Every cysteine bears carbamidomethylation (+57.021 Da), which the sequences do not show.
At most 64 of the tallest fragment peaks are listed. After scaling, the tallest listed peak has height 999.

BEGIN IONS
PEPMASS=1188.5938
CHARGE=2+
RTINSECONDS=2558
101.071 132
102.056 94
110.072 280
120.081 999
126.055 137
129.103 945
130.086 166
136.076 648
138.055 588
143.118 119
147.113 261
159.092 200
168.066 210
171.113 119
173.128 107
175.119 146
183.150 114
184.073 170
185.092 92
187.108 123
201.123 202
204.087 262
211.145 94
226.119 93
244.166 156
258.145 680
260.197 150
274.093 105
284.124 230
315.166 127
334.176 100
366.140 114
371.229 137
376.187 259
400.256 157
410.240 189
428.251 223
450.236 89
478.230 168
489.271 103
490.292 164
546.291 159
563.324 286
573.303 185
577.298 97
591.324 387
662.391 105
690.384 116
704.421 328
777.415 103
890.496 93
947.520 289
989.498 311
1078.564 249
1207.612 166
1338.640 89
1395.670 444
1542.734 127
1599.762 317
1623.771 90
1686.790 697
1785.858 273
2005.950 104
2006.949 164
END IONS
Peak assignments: 147.113 y1+ +K, 260.197 y2+ +L, 490.292 y4+ +TE, 704.421 y6+ +LT, 890.496 y7+ +W, 947.520 y8+ +G, 1078.564 y9+ +M, 1207.612 y10+ +E, 1338.640 y11+ +M, 1395.670 y12+ +G, 1542.734 y13+ +F, 1599.762 y14+ +G, 1686.790 y15+ +S, 2005.950 y18+ +GYV, 258.145 b3+ +SGL, 371.229 b4+ +L, 428.251 b5+ +G, 690.384 b7+ +YV, 777.415 b8+ +S, 129.103 y1-H2O+, 130.086 y1-NH3+, 410.240 b5-H2O+, 573.303 b6-H2O+, 400.256 a5+, 662.391 a7+, 143.118 internal GL-CO, 171.113 internal GL, 187.108 internal VS, 334.176 internal LGY, 102.056 immonium E, 120.081 immonium F, 136.076 immonium Y, 159.092 immonium W, 2006.949 y18+ M+1
Peptide candidates: {"SGLLGYVSGFGMEMGWLTTELK": "high"}
Modifications: none
Theoretical neutral mass: 2375.1541 Da
Intensity explained: 62%
Precursor neutral mass: 2375.173 Da
Order not fixed by the main ion series: S1-L3, Y6-V7, L17-T18, T19-E20

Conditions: Organism(s): Homo sapiens. Sample conditions: material: blood plasma; clinical group: obesity; extract: undepleted plasma digest. The proteins were cleaved with trypsin. The technique used to fragment the peptides was HCD.